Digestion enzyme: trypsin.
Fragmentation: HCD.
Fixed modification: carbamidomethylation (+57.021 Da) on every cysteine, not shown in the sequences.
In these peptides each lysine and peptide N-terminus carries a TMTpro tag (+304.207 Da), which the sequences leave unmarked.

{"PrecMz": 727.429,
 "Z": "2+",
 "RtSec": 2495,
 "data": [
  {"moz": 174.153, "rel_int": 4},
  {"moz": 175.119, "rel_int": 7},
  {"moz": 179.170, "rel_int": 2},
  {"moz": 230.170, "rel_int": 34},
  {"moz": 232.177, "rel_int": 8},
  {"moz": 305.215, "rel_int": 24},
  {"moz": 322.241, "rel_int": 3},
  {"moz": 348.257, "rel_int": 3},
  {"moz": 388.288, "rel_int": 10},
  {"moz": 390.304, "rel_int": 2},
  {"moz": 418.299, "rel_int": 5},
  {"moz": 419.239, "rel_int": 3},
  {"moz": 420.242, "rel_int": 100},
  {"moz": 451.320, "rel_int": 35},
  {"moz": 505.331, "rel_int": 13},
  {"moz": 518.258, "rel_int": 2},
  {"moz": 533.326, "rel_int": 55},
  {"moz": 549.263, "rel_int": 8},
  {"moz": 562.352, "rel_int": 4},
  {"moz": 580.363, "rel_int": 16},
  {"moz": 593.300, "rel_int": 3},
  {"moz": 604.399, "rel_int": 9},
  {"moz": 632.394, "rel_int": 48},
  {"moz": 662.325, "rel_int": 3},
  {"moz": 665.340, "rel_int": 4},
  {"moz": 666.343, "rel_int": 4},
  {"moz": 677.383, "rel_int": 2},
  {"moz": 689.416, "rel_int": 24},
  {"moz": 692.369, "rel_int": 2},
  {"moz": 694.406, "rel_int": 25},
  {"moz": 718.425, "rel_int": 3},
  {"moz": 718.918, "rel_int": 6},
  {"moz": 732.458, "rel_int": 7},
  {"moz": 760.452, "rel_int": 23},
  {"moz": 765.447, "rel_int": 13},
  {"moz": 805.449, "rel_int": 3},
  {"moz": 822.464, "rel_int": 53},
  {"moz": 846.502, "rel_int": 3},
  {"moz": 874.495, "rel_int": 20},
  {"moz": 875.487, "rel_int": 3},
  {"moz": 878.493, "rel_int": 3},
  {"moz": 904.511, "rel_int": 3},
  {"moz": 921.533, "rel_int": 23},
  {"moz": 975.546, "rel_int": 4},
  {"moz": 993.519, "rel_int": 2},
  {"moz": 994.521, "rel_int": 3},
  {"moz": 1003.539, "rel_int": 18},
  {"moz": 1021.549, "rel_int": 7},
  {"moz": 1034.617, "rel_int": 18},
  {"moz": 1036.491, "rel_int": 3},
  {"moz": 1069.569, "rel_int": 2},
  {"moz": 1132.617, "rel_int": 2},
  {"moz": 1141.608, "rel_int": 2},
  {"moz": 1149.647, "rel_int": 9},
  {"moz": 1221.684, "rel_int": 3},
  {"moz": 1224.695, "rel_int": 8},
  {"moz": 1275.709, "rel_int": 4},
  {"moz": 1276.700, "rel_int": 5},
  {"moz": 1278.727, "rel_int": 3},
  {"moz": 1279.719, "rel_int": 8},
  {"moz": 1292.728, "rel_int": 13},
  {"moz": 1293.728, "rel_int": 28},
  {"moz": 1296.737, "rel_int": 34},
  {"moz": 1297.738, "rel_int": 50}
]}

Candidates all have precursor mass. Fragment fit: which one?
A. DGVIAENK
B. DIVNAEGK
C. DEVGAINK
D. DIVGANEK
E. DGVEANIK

Answer: D
b and y ion matches: 8 for A, 8 for B, 4 for C, 14 for D and 4 for E.

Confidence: near certain
Ions assigned: whole tag (305.215); b1 (420.242); y1 (451.320); a2 (505.331); b2 (533.326); y2-H2O (562.352); y2 (580.363); a3 (604.399); b3 (632.394); y3-NH3 (677.383); b4 (689.416); y3 (694.406); parent-H2O++ (718.425); parent-NH3++ (718.918); a5 (732.458); b5 (760.452); y4 (765.447); y5 (822.464); a6 (846.502); b6 (874.495); y6-NH3 (904.511); y6 (921.533); a7 (975.546); b7 (1003.539); y7 (1034.617)